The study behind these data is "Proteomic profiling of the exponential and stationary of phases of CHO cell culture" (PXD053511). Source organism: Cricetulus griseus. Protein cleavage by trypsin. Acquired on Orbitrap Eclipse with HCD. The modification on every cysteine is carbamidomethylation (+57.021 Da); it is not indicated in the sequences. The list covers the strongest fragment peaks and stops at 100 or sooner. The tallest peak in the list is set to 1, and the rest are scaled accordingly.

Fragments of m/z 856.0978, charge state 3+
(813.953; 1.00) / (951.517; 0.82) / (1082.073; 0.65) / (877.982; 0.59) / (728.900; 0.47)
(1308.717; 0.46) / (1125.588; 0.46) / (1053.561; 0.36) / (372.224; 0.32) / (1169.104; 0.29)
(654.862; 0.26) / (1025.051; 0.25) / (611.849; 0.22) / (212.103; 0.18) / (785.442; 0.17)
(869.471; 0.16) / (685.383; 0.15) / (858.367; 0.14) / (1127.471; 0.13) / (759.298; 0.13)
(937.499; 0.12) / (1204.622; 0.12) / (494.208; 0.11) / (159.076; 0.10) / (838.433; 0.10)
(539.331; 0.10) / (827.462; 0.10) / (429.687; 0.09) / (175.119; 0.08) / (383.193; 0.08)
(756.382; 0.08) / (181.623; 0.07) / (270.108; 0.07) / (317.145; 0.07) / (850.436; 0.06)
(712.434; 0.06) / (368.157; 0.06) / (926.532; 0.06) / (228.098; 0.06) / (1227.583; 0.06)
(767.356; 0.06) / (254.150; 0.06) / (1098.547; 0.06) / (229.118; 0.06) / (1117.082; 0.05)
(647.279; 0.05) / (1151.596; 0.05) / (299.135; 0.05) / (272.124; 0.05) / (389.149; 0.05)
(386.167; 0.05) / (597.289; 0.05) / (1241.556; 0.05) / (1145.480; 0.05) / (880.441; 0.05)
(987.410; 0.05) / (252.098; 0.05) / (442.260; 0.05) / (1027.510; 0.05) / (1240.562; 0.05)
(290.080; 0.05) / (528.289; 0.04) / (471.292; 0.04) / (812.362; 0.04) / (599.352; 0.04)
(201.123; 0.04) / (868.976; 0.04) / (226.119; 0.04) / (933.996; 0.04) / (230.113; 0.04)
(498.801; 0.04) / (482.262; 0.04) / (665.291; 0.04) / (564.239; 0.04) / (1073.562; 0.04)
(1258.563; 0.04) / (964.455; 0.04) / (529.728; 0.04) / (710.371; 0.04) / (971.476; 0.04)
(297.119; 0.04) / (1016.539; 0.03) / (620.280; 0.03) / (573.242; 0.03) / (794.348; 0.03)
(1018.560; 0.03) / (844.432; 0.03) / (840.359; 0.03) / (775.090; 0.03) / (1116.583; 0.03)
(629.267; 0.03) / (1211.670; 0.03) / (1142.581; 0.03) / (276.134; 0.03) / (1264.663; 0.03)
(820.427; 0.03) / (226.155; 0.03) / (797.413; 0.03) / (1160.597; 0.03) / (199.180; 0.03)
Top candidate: CEVSGPEVEASLPGVEVDIQVPGAK (prob. 99%)
Modified residues: only the fixed ones
Chemical formula: C110H180N28O40S
Precursor error: +3.2 ppm
Explained intensity: 20%
Protein's organism: Cricetulus griseus
Neutral mass: 2565.272 Da
Labelled peaks:
- y_13, 1308.717
- y_4, 372.224
- y_13++, 654.862
- b_8, 858.367
- b_11-H2O, 1127.471
- b_7, 759.298
- y_8, 827.462
- y_7, 712.434
- y_9, 926.532
- b_3, 389.149
- b_12-H2O isotope, 1241.556
- b_11, 1145.480
- b_9, 987.410
- b_12-H2O, 1240.562
- b_2, 290.080
- y_10++, 528.289
- y_5, 471.292
- y_6, 599.352
- y_2-NH3, 201.123
- b_12, 1258.563
- b_8-H2O, 840.359
- y_12, 1211.670